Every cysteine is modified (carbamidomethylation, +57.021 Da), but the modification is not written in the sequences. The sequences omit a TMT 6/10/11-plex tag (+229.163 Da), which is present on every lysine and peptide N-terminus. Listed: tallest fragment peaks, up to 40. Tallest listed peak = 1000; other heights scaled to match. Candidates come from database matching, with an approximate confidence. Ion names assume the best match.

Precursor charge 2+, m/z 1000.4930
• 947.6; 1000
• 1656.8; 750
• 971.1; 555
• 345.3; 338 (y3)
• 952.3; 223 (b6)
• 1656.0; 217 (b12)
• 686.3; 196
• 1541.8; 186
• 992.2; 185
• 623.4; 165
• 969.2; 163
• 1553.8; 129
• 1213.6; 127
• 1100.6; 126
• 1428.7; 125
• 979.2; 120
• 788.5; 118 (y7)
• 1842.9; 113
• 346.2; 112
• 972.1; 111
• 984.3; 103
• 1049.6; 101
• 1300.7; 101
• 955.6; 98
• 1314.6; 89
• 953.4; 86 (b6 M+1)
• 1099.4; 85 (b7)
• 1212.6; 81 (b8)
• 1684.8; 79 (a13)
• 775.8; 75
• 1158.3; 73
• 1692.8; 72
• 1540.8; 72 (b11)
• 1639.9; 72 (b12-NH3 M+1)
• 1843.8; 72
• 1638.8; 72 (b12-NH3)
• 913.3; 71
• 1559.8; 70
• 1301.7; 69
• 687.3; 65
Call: SMSCQEFITNLN[Deamidated]GLR
Certainty: more likely than not, 70%
Also possible: SMSCQEFITN[Deamidated]LNGLR (less likely, 5%); something unlisted (less likely, 25%)
Same sequence; the site is what is uncertain.
Neutral mass: 1998.971 Da

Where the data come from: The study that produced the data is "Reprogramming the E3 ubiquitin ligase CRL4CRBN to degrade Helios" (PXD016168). Source species: Homo sapiens. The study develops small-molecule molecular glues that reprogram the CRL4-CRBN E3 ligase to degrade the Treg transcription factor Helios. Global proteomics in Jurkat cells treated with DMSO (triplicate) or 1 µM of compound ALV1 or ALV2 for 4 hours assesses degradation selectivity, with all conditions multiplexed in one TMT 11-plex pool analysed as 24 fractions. Protease: trypsin. Data were collected with CID fragmentation on Orbitrap Fusion Lumos. Fragment masses are of low resolution, good to about 0.5 m/z.